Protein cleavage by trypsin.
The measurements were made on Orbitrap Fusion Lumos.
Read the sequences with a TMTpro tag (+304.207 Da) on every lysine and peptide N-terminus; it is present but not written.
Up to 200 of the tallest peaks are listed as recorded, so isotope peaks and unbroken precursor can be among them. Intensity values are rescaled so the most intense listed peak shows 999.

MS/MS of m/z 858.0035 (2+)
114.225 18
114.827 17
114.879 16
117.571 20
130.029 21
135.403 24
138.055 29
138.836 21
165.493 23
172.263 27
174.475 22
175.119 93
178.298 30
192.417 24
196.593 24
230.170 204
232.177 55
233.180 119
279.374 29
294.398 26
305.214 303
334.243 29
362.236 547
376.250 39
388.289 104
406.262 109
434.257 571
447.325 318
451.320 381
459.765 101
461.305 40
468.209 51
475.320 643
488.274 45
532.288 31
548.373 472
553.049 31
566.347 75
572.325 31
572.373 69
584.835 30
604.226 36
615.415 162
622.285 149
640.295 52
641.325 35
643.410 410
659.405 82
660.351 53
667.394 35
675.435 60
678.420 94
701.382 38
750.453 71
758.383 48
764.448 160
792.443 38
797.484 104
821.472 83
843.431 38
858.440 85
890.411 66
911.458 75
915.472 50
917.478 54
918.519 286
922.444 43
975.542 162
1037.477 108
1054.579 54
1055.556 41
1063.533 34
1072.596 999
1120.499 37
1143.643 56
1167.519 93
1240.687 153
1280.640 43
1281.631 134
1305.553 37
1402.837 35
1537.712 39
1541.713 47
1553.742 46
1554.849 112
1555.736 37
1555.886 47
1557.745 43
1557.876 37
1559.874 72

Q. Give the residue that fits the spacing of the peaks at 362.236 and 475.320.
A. Gap 113.084: leucine or isoleucine (L/I), residue mass 113.084.

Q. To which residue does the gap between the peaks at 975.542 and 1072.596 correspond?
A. Here the gap is 97.054, a match for proline (P) with its residue mass of 97.053.

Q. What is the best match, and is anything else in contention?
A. GLPAPGPGPTDK (confidence 99%)

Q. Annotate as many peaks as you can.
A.
y1 451.320
y2 566.347
y3 667.394
y4 764.448
y5 821.472
y6 918.519
y6²⁺ 459.765
y7 975.542
y7²⁺ 488.274
y8 1072.596
y9 1143.643
y9²⁺ 572.325
y10 1240.687
b1 362.236
b2 475.320
b3 572.373
b4 643.410
b6 797.484
y8-H2O 1054.579
a1 334.243
a2 447.325
a4 615.415
int(PGPTD) 468.209
intact tag 305.214

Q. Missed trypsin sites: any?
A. It has none.

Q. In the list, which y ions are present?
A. y1, y2, y3, y4, y5, y6, y7, y8, y9 and y10.

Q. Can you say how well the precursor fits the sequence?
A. The calculated value is m/z 858.0028, and the resulting error is +0.8 ppm.

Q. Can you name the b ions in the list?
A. b1, b2, b3, b4 and b6.